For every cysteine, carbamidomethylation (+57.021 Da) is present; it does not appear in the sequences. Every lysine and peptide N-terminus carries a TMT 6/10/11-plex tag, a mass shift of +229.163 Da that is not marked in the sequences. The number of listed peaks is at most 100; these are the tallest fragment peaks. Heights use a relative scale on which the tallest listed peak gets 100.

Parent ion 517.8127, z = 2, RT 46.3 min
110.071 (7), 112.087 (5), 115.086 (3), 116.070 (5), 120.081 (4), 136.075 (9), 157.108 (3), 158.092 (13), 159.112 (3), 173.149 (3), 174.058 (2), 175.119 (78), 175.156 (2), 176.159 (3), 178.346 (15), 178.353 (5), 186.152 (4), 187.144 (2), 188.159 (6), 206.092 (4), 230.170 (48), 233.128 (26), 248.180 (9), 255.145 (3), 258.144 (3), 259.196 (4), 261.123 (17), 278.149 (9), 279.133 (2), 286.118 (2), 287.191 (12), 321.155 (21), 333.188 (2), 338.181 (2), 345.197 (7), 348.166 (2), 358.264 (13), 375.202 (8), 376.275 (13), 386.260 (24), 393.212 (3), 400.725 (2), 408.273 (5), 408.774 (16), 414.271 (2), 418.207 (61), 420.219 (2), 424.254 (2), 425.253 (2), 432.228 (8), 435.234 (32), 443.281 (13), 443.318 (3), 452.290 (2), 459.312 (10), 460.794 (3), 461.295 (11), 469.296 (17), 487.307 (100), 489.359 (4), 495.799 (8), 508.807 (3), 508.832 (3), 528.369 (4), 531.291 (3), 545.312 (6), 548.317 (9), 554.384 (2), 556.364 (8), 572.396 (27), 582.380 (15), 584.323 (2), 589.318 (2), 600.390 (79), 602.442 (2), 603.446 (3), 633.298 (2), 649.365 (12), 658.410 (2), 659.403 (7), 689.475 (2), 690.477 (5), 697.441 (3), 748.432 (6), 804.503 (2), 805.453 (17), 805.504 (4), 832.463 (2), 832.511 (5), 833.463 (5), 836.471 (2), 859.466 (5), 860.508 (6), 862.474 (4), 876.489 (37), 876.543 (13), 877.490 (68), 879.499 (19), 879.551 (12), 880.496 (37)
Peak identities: y1 175.12, y2 338.18, y3 435.23, y4 548.32, y5 649.37, y6 748.43, b1 287.19, b2 386.26, b3 487.31, b4 600.39, b5 697.44, b6 860.51, y1-H2O 157.11, y1-NH3 158.09, y2-NH3 321.16, y3-NH3 418.21, y4-NH3 531.29, b3-H2O 469.30, b4-H2O 582.38, a1 259.20, a2 358.26, a3 459.31, a4 572.40, a6 832.51, parent-H2O²⁺ 508.81, PY-CO internal 233.13, PY internal 261.12, immonium R-NH3 112.09, immonium Y 136.08, intact tag 230.17
Candidates, best first: {"GVTIPYR": 0.99}
Calculated monoisotopic mass: 1033.6123 Da
Precursor error: -1.4 ppm
Observed mass: 1033.611 Da

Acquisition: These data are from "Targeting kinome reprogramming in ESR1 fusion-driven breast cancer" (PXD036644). Species listed for the study: Homo sapiens and Mus musculus. Experimental condition: material: patient-derived xenograft tumor; clinical group: ER-positive breast cancer; fraction: 04. The proteins underwent trypsin digestion. Acquisition: HCD on LTQ Orbitrap.